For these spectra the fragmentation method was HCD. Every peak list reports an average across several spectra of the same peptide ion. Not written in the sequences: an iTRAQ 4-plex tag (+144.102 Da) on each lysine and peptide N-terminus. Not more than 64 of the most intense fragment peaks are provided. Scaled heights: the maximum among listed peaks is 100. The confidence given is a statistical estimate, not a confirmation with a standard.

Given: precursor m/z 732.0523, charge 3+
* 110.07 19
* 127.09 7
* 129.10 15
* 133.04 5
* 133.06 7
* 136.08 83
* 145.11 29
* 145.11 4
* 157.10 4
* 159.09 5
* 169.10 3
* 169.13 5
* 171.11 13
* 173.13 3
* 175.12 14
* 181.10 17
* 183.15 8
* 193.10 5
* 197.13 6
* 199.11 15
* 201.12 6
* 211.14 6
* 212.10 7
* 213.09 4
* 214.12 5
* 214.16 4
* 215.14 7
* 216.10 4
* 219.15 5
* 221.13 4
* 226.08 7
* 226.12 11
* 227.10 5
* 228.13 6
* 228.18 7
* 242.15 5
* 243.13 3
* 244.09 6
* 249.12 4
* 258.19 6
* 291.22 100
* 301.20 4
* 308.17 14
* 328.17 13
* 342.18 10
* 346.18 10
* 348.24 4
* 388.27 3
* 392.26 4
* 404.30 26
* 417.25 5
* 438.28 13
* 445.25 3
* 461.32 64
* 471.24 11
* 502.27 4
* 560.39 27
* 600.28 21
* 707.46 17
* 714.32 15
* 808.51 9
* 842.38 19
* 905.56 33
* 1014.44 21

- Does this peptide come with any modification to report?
  No modifications to list.

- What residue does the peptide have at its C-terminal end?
  K, lysine.

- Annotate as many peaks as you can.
  291.22: y1 +K
404.30: y2 +I
461.32: y3 +G
560.39: y4 +V
707.46: y5 +F
808.51: y6 +T
905.56: y7 +P
308.17: b1 +Y
471.24: b2 +Y
600.28: b3 +E
714.32: b4 +N
842.38: b5 +Q
129.10: internal VG-CO
157.10: internal VG
171.11: internal GI
181.10: internal PT-H2O
183.15: internal LP-CO
199.11: internal PT
211.14: internal LP
216.10: internal EN-CO
221.13: internal TF-CO
226.08: internal EN-H2O
244.09: internal EN
249.12: internal TF
328.17: internal PTF-H2O
346.18: internal PTF
417.25: internal FVGI
445.25: internal PTFV
502.27: internal PTFVG
136.08: imm Y
145.11: intact tag

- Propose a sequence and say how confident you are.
  YYENQNGYLPTFVGIK
Confidence in the match: secure, 99%

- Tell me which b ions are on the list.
  b1, b2, b3, b4 and b5.